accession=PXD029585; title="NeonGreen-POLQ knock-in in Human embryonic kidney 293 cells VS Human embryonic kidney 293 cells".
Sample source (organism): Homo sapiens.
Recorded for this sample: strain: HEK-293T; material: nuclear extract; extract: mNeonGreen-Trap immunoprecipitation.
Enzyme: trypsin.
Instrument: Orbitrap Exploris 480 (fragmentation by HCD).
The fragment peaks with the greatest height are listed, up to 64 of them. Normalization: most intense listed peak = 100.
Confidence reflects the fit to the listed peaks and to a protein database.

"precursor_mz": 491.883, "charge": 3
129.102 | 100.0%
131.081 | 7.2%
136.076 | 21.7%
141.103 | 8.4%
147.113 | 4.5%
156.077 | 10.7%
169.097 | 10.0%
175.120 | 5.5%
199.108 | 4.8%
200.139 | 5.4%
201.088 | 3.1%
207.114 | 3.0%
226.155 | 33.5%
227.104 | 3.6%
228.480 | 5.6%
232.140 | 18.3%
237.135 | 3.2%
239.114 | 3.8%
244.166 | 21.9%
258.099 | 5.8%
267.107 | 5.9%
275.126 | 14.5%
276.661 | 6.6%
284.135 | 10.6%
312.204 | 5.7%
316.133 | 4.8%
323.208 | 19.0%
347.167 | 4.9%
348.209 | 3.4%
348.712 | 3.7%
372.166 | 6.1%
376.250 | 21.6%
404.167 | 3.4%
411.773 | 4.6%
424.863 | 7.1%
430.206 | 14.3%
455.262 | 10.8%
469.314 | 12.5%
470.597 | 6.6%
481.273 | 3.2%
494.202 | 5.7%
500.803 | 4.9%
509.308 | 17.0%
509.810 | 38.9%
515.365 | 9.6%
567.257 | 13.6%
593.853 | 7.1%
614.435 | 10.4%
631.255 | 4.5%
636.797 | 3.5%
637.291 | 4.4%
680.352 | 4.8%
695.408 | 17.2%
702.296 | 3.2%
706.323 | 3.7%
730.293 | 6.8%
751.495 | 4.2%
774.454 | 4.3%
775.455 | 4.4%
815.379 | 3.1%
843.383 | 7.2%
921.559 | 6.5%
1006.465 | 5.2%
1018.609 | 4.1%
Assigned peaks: 175.12 is y1+, 232.14 is y2+, 347.17 is y3+, 494.20 is y4+, 631.26 is y5+, 316.13 is y5++, 275.13 is b2+, 404.17 is b3+, 730.29 is b5+, 843.38 is b6+, 430.21 is y4-CH4SO+, 284.14 is y5-CH4SO++, 702.30 is a5+, 815.38 is a6+, 136.08 is Y immonium
Proposed sequence: HHEYYLHM[+15.9949]DGR
Confidence: 99%
PTMs: oxidation on M8 | Matched intensity: 20% | Bond coverage: 8 of 10 | Protein match: ATP-binding cassette sub-family D member 3 (ABCD3, P28288) | Position in protein: 632-642 | Species: Homo sapiens | Observed mass: 1472.627 Da | Order taken from the database: none